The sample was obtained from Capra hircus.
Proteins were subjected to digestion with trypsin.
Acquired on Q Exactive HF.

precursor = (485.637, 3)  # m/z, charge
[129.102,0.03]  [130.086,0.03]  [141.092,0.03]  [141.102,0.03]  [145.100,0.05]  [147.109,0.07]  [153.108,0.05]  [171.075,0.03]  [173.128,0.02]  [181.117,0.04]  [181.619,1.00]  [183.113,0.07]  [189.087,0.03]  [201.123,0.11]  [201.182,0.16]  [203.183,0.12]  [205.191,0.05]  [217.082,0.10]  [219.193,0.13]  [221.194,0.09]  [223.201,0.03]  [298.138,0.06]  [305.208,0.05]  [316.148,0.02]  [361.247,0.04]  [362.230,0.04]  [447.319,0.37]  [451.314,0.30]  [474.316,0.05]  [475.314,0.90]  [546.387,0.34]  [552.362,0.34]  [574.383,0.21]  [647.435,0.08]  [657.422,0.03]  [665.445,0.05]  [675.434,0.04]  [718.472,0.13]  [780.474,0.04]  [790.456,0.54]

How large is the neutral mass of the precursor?
1453.889 Da, found by subtracting 1.00728 from the m/z and multiplying the difference by 3.

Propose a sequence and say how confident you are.
(itraq8)-GISISELK(itraq8), 0.95

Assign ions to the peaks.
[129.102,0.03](n/a)  [130.086,0.03](n/a)  [141.092,0.03](n/a)  [141.102,0.03](n/a)  [145.100,0.05](n/a)  [147.109,0.07](n/a)  [153.108,0.05](n/a)  [171.075,0.03](n/a)  [173.128,0.02](n/a)  [181.117,0.04](n/a)  [181.619,1.00](n/a)  [183.113,0.07](n/a)  [189.087,0.03](n/a)  [201.123,0.11](n/a)  [201.182,0.16](n/a)  [203.183,0.12](n/a)  [205.191,0.05](n/a)  [217.082,0.10](n/a)  [219.193,0.13](n/a)  [221.194,0.09](n/a)  [223.201,0.03](n/a)  [298.138,0.06](n/a)  [305.208,0.05](cleaved tag)  [316.148,0.02](n/a)  [361.247,0.04](n/a)  [362.230,0.04](b1)  [447.319,0.37](a2)  [451.314,0.30](y1)  [474.316,0.05](n/a)  [475.314,0.90](b2)  [546.387,0.34](y2-H2O)  [552.362,0.34](n/a)  [574.383,0.21](n/a)  [647.435,0.08](a4)  [657.422,0.03](b4-H2O)  [665.445,0.05](n/a)  [675.434,0.04](b4)  [718.472,0.13](n/a)  [780.474,0.04](y4)  [790.456,0.54](n/a)

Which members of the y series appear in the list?
y1 and y4.

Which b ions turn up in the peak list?
b1, b2 and b4.

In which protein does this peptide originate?
ELMO domain containing 3 (ELMOD3, A0A452FZM1), residues 41 to 48.

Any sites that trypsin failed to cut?
Count: 0.